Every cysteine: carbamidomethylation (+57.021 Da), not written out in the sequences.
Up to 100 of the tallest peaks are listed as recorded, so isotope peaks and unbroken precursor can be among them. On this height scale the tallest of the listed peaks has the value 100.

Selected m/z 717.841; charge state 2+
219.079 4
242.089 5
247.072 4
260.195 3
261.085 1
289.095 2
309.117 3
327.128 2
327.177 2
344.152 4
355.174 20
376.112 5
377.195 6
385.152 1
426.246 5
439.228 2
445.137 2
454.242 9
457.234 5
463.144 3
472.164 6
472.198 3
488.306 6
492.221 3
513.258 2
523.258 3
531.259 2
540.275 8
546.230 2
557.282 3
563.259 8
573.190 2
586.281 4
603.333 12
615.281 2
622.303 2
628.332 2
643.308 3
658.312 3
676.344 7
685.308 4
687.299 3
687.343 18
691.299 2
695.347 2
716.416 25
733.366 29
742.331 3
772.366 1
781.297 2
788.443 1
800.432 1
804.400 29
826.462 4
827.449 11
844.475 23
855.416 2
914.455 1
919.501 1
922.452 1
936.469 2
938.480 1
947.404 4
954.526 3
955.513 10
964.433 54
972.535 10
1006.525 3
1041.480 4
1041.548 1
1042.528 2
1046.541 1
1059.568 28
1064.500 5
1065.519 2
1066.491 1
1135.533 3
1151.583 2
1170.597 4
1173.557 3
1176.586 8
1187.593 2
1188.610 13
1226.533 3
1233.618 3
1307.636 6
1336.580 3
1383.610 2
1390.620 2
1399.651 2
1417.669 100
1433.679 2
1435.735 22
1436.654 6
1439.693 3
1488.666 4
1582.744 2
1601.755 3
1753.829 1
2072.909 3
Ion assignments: 260.195 y2; 488.306 y4; 603.333 y5; 844.475 y7; 972.535 y8; 1059.568 y9; 1188.610 y10; 247.072 b2; 376.112 b3; 463.144 b4; 826.462 y7-H2O; 827.449 y7-NH3; 954.526 y8-H2O; 955.513 y8-NH3; 1041.548 y9-H2O; 1042.528 y9-NH3; 1170.597 y10-H2O; 445.137 b4-H2O; 573.190 b5-H2O; 219.079 a2; 344.152 SQQ internal
Peptide matches:
1. DMESQQLDDILK, probability 99%
Mods: none
Molecular formula: C59H99N15O24S
Share of listed intensity explained: 23%
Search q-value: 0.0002
Source protein: Sodium/potassium-transporting ATPase subunit alpha-4 (Atp1a4, Q9WV27)
Taxon: Mus musculus
Neutral mass: 1433.667 Da

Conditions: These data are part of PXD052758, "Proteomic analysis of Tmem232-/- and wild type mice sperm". Biological source: Mus musculus. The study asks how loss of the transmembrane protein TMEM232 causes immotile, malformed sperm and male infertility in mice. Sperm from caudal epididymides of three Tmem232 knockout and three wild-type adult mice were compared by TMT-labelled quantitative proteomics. Sample conditions: material: sperm from caudal epididymis; time: 8 weeks old; multiplexed genotypes: Tmem232 knockout and wild type. Digestion enzyme: trypsin. MS instrument: timsTOF Pro. Note that fragments of known charge are reported as if singly charged.